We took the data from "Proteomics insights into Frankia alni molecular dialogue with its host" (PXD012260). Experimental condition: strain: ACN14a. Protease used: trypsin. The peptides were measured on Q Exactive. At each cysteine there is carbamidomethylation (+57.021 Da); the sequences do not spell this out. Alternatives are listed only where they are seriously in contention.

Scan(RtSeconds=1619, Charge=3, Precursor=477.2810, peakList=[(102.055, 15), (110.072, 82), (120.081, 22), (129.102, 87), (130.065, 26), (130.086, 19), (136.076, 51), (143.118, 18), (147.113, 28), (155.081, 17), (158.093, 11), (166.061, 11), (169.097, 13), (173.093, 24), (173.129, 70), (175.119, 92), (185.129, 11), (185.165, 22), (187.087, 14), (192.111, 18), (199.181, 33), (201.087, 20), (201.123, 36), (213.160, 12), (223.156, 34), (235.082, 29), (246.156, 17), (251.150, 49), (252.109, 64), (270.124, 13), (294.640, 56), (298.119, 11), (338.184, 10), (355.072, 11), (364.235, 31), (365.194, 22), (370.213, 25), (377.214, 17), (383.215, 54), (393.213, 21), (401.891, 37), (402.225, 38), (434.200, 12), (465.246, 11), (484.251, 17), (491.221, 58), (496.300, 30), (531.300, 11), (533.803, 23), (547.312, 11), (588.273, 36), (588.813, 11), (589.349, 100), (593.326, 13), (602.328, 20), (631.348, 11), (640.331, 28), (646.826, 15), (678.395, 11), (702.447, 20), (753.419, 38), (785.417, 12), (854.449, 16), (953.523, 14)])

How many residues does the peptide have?
12 residues long.

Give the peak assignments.
175.119 is y1+ +R; 246.156 is y2+ +A; 383.215 is y3+ +H; 192.111 is y3++; 496.300 is y4+ +I; 370.213 is y6++ +DK; 854.449 is y7+ +D; 953.523 is y8+ +V; 533.803 is y9++ +L; 602.328 is y10++ +H; 401.891 is y10+++; 364.235 is b3+ +LLH; 158.093 is y1-NH3+; 593.326 is y10-H2O++; 199.181 is a2+; 465.246 is internal HLVD; 110.072 is immonium H; 402.225 is y10+++ isotope

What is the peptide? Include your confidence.
LLHLVDDKIHAR (prob. 0.99)